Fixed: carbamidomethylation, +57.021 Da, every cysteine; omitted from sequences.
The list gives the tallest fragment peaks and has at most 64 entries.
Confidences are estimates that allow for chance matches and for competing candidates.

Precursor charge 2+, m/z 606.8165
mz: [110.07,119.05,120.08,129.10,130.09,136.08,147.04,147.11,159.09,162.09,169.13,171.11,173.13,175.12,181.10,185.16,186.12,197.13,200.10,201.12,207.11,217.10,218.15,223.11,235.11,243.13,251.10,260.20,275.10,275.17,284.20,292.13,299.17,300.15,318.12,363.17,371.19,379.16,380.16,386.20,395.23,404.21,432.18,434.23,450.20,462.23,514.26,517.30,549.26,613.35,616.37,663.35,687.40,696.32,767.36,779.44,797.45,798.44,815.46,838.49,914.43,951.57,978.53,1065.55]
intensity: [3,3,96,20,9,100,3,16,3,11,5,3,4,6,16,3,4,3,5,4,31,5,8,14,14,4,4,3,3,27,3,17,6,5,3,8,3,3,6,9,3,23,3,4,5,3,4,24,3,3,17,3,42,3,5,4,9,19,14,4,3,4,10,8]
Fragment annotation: 147.11 y1 +K, 218.15 y2 +A, 275.17 y3 +G, 404.21 y4 +E, 517.30 y5 +I, 616.37 y6 +V, 687.40 y7 +A, 815.46 y8 +Q, 978.53 y9 +Y, 1065.55 y10 +S, 235.11 b2 +FS, 129.10 y1-H2O, 130.09 y1-NH3, 201.12 y2-NH3, 386.20 y4-H2O, 797.45 y8-H2O, 798.44 y8-NH3, 217.10 b2-H2O, 380.16 b3-H2O, 207.11 a2, 171.11 internal-AV, 200.10 internal-QA, 223.11 internal-SY-CO, 243.13 internal-IE, 251.10 internal-SY, 284.20 internal-AVI, 292.13 internal-YQ, 299.17 internal-QAV, 300.15 internal-IEG, 363.17 internal-YQA, 371.19 internal-IEGA, 379.16 internal-SYQ, 450.20 internal-SYQA, 462.23 internal-YQAV, 120.08 imm(F), 136.08 imm(Y)
First choice: FSYQAVIEGAK (confidence 99%)
Modifications: none
Chemical formula: C56H85N13O17
Precursor mass error: -0.2 ppm
Intensity explained: 83%
Backbone bonds with an ion: 10 of 10
Order not fixed by the main ion series: none

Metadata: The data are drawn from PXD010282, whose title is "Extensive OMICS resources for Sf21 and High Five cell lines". Species listed for the study: Spodoptera frugiperda and Trichoplusia ni. Sample details: strain: Sf21; material: cells; extract: tryptic peptides, high pH reversed-phase prefractionated; method: MaxQuant Andromeda peak list, HCD FTMS. Enzyme: trypsin. Charge deconvolution was applied to those fragments whose charge was readable.